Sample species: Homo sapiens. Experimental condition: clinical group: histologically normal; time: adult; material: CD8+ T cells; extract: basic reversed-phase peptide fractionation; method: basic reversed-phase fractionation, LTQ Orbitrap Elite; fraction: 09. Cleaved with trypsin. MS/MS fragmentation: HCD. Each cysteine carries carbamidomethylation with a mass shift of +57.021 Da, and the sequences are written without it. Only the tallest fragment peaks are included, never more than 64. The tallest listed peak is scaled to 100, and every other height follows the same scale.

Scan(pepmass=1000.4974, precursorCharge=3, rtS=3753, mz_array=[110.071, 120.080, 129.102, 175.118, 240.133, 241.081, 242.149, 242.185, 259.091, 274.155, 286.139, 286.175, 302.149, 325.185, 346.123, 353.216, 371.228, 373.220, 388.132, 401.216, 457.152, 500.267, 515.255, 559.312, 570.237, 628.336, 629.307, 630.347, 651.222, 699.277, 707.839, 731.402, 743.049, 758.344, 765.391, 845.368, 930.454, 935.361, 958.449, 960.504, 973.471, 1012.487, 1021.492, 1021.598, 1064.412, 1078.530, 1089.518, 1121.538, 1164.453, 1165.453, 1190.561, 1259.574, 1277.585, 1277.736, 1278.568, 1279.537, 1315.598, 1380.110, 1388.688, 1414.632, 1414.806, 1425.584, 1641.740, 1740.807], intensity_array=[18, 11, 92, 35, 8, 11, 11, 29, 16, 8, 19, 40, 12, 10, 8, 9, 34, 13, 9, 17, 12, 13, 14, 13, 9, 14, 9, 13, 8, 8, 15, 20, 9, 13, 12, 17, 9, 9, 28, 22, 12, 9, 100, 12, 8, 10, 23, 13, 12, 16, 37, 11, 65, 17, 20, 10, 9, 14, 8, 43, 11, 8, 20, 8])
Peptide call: LKEEEESLPGFVNLHSTETQTAGVIDR [very likely, 90%]
Mods: none | Error: -6.0 ppm | Intensity explained: 41% | Protein: Nesprin-1 (SYNE1, Q8NF91) | Protein positions: 8394-8420 | Organism: Homo sapiens
Interpreted peaks: 110.071 -> Imm-H, 120.080 -> Imm-F, 175.118 -> y1, 242.185 -> b2, 302.149 -> int. PGF, 346.123 -> int. EES, 353.216 -> b3-18, 371.228 -> b3, 388.132 -> int. EEE, 401.216 -> int. PGFV, 500.267 -> b4, 515.255 -> int. PGFVN, 559.312 -> y5, 628.336 -> int. PGFVNL, 629.307 -> b5, 630.347 -> y6, 707.839 -> y13(2+), 731.402 -> y7, 758.344 -> b6, 845.368 -> b7, 958.449 -> b8, 960.504 -> y9, 1012.487 -> y19-18(2+), 1021.492 -> y19(2+)